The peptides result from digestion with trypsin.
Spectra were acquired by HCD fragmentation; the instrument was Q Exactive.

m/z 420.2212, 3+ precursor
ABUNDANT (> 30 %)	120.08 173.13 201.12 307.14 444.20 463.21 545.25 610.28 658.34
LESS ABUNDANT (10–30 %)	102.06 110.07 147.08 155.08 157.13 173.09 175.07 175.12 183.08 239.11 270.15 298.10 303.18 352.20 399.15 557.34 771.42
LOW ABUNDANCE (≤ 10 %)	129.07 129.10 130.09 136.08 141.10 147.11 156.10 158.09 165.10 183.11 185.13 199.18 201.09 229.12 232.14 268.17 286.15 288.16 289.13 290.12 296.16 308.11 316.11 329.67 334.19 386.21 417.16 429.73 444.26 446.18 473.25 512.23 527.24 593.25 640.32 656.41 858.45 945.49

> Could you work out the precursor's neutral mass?
Neutral mass = 3 × (m/z − 1.00728) = 1257.642 Da.

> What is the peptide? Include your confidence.
#1 EAISSIITHC(+57.02)K: almost certain, 99%

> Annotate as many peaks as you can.
102.06 (a1), 110.07 (Imm-H), 129.10 (y1-H2O), 130.09 (y1-NH3), 147.11 (y1), 173.09 (a2), 183.08 (b2-H2O), 201.09 (b2), 289.13 (y2-H2O), 290.12 (y2-NH3), 296.16 (b3-H2O), 307.14 (y2), 329.67 (y5^2), 334.19 (int ITH-H2O), 352.20 (int ITH), 386.21 (y6^2), 399.15 (int THC(+57.02)), 429.73 (y7^2), 444.20 (y3), 473.25 (y8^2), 512.23 (int ITHC(+57.02)), 527.24 (y4-H2O), 545.25 (y4), 640.32 (y5-H2O), 658.34 (y5), 771.42 (y6), 858.45 (y7), 945.49 (y8)

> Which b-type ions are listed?
b2.

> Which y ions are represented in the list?
y1, y2, y3, y4, y5, y6, y7 and y8.

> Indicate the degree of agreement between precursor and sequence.
Calculated m/z: 420.2202; error: +2.4 ppm.

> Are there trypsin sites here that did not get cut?
There are none.